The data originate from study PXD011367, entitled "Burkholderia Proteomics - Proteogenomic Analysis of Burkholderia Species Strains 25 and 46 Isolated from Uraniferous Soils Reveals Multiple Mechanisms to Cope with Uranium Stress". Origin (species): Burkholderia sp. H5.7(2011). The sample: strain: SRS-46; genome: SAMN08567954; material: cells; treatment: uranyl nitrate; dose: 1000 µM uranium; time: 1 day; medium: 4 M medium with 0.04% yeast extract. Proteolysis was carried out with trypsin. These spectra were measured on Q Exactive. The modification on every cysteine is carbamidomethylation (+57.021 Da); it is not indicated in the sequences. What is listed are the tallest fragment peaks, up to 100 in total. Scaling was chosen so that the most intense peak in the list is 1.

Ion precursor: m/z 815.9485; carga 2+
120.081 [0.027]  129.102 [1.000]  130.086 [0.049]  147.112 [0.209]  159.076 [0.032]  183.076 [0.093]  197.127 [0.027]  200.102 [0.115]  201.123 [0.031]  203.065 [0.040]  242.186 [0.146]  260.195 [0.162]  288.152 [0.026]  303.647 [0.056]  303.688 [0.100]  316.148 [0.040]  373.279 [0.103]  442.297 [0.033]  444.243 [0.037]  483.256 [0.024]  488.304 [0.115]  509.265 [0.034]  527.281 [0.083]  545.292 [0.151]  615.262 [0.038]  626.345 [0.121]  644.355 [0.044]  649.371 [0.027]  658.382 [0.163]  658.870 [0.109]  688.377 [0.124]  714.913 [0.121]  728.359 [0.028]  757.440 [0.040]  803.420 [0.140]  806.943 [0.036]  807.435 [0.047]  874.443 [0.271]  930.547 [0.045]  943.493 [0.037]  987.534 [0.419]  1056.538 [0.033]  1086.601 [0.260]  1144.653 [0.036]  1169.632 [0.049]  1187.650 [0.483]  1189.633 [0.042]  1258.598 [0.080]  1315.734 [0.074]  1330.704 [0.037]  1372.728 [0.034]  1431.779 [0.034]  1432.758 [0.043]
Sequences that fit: {"SDIKTVLADAEDLLK": "99%"}
Modified residues: none; Monoisotopic mass: 1629.8825 Da; Error: -0.0 ppm; Specificity: one end was not made by the enzyme; Residues whose order the peaks leave open: S1-D2, A10-E11
Fragment annotation:
y(1)-H2O 129.102
y(11) 1187.650
y(9) 987.534
y(8) 874.443
y(10) 1086.601
y(1) 147.112
y(12)²⁺ 658.382
y(2) 260.195
b(5) 545.292
y(2)-H2O 242.186
y(7) 803.420
y(6) 688.377
y(13)²⁺ 714.913
b(6)-H2O 626.345
y(4) 488.304
y(3) 373.279
b(5)-H2O 527.281
b(12) 1258.598
y(12) 1315.734
y(1)-NH3 130.086
y(11)-H2O 1169.632
parent-NH3²⁺ 807.435
b(6) 644.355
b(3) 316.148
b(7) 757.440
b(2) 203.065
b(9) 943.493
b(4) 444.243
parent-H2O²⁺ 806.943
IKTV internal 442.297
TV internal 201.123
y(12)-H2O²⁺ 649.371
a(3) 288.152